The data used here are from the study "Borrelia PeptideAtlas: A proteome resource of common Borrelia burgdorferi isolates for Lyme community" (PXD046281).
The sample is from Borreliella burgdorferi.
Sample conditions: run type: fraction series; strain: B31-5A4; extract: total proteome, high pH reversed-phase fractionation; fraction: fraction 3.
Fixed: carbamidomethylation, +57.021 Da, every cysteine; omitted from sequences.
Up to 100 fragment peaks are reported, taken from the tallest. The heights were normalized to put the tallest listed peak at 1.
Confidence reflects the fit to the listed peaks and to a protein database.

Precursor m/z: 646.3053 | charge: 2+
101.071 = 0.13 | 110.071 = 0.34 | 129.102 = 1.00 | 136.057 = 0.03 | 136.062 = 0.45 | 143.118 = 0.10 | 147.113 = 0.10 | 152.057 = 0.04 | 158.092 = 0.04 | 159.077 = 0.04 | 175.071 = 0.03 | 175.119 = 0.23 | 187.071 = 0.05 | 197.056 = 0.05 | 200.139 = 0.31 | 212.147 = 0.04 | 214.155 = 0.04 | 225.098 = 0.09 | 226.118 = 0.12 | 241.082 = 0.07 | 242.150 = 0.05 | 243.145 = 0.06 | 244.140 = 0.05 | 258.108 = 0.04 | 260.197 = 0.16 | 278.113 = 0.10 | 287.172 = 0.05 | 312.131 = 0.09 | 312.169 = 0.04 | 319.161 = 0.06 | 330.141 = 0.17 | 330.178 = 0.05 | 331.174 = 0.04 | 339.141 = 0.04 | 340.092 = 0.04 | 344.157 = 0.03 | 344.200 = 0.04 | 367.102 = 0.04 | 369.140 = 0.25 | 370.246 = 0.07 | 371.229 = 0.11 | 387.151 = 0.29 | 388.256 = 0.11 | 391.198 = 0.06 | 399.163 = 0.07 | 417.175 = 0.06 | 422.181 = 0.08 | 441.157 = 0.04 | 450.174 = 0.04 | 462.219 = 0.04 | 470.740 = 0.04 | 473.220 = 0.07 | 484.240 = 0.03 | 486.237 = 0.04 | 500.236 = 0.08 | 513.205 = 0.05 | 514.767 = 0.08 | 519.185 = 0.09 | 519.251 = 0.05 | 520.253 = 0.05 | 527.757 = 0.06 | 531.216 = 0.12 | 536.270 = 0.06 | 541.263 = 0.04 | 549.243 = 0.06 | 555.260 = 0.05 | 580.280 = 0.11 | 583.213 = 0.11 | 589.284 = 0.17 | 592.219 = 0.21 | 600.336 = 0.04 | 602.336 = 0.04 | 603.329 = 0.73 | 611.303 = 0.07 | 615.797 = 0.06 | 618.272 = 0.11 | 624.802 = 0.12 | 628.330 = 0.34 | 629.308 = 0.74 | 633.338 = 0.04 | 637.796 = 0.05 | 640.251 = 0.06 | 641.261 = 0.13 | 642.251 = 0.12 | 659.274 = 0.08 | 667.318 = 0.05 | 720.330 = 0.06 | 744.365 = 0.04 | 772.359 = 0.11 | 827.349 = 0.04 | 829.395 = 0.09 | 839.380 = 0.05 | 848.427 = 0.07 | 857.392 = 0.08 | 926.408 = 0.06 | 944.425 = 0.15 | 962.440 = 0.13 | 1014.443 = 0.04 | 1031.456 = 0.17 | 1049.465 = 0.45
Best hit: unknown
Observed mass: 1290.596 Da